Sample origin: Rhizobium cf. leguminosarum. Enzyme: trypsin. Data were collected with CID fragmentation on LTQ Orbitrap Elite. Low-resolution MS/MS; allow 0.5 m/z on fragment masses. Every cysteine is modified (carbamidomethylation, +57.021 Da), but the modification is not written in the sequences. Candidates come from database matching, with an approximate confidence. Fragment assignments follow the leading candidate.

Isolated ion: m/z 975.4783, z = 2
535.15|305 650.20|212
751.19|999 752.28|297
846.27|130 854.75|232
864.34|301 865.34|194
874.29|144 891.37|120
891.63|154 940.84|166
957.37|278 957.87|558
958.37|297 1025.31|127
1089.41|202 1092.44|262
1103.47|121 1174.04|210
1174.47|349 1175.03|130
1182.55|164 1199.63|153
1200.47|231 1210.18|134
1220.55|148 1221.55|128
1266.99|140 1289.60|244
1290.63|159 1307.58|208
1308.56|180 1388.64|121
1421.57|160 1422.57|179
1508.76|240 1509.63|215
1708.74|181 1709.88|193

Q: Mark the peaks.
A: y4 = 535.15, y5 +D = 650.20, y6 +T = 751.19, y7 +I = 864.34, y9 +DL = 1092.44, y10 +Q = 1220.55, y11 +S = 1307.58, y12 +N = 1421.57, y13 +S = 1508.76, y15 +SL = 1708.74, y15²⁺ = 854.75, b11 = 1199.63, y11-H2O = 1289.60, b11-NH3 = 1182.55, y6 13C = 752.28, y7 13C = 865.34, y10 13C = 1221.55, y11-H2O 13C = 1290.63, y11 13C = 1308.56, y12 13C = 1422.57, y13 13C = 1509.63, y15 13C = 1709.88

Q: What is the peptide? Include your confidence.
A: LQSLSNSQDLITDSSWR - 0.99

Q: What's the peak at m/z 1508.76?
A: The peak at m/z 1508.76 is the ion y13, which here means the last 13 residues (SNSQDLITDSSWR), charge 1+.

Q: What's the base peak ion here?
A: Identity of m/z 751.19: y6 - the last 6 residues (TDSSWR), charge 1+.

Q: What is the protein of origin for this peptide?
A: histidine kinase (DLJ82_1932, A0A2Z4YH58, Rhizobium leguminosarum), residues 219 to 235 (other genes whose proteins hold it: 18).

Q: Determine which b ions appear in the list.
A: b11.